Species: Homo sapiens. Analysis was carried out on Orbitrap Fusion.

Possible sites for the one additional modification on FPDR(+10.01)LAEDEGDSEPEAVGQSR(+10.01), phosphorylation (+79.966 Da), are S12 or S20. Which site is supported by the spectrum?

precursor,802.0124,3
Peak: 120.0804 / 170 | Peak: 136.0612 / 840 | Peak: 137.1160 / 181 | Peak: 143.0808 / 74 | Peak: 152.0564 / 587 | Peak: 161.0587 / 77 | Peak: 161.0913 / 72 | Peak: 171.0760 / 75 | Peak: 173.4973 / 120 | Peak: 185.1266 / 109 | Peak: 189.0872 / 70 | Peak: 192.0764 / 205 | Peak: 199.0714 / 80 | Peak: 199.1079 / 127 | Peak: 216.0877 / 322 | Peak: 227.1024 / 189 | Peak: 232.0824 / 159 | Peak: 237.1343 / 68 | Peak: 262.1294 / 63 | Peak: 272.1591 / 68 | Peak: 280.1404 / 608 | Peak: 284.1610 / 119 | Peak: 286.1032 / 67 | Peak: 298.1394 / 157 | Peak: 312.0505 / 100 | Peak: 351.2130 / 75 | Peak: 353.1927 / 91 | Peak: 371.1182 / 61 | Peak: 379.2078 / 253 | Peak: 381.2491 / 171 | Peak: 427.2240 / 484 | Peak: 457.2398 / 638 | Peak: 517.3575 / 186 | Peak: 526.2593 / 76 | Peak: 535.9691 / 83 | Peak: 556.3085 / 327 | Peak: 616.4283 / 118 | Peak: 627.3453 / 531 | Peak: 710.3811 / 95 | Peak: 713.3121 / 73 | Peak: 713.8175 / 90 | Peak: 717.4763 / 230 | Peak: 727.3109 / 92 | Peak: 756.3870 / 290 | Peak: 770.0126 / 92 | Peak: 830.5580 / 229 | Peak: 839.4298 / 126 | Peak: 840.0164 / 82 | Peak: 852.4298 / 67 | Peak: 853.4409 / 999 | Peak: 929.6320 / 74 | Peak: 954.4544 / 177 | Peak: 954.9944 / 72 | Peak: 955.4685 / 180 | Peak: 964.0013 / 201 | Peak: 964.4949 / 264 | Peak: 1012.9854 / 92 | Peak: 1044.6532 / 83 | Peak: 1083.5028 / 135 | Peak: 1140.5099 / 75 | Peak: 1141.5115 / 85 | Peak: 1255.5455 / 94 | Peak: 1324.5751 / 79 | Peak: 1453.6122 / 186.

ion(s): y4 at 457.2398, y6 at 627.3453 and y8 at 853.4409 | fits: S12 | does not fit: S20. site: S12 | peptide: FPDR(+10.01)LAEDEGDS(+79.97)EPEAVGQSR(+10.01).

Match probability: 99%
Peak identities: 185.13 (y1) | 272.16 (y2) | 457.24 (y4) | 556.31 (y5) | 627.35 (y6) | 756.39 (y7) | 853.44 (y8) | 427.22 (y8²⁺) | 526.26 (b4) | 710.38 (b6) | 839.43 (b7) | 954.45 (b8) | 1083.50 (b9) | 1140.51 (b10) | 1255.55 (b11) | 1324.58 (b12-H3PO4) | 1453.61 (b13-H3PO4) | 727.31 (b13-H3PO4²⁺) | 199.11 (int(EP-CO)) | 227.10 (int(EP)) | 298.14 (int(PEA)) | 120.08 (imm F) | 955.47 (b8 13C) | 1141.51 (b10 13C)